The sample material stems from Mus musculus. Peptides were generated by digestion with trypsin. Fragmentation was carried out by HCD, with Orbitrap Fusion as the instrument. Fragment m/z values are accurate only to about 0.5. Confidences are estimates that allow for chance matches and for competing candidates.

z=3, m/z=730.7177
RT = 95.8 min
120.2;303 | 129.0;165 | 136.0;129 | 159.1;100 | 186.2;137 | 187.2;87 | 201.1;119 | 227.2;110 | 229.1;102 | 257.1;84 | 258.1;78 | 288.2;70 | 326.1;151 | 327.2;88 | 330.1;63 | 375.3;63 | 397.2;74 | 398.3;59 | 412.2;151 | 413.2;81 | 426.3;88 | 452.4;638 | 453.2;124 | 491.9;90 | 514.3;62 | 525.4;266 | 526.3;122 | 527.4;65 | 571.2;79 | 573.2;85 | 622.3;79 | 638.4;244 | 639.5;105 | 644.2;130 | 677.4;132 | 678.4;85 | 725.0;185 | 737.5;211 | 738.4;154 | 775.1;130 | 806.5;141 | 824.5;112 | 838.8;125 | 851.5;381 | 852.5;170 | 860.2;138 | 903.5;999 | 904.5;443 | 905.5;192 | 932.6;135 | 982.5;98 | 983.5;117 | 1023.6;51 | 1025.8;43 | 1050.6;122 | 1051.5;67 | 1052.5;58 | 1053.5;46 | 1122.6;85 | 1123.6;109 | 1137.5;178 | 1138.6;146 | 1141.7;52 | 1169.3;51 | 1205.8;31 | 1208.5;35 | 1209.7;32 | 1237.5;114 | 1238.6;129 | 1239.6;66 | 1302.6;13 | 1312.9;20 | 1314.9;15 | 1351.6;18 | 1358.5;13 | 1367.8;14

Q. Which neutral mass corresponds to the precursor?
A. 2189.131 Da [(m/z − 1.00728) × 3].

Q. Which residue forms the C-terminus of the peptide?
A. Lysine (K).

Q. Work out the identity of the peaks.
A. 677.4 -> y7; 806.5 -> y8 +E; 903.5 -> y9 +P; 452.4 -> y9^2; 1050.6 -> y10 +F; 1137.5 -> y11 +S; 1208.5 -> y12 +A; 412.2 -> b4; 525.4 -> b5 +I; 638.4 -> b6 +L; 737.5 -> b7 +V; 851.5 -> b8 +N; 426.3 -> b8^2; 982.5 -> b9 +M; 644.2 -> b12^2 +ASF; 824.5 -> y16-H2O^2; 1123.6 -> b11-NH3; 725.0 -> prec-H2O^3; 120.2 -> imm. F; 526.3 -> b5 iso1; 639.5 -> b6 iso1; 852.5 -> b8 iso1; 904.5 -> y9 iso1; 1051.5 -> y10 iso1; 1138.6 -> y11 iso1; 1209.7 -> y12 iso1

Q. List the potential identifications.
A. SPQVILVNMASFPECTAAAIK
How sure: good, 95%

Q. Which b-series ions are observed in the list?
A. b4, b5, b6, b7, b8, b9 and b12.

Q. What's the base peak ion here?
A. At m/z 903.5: y9, corresponding to the last 9 residues (PECTAAAIK), charge 1+.

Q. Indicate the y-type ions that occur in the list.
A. y7, y8, y9, y10, y11 and y12.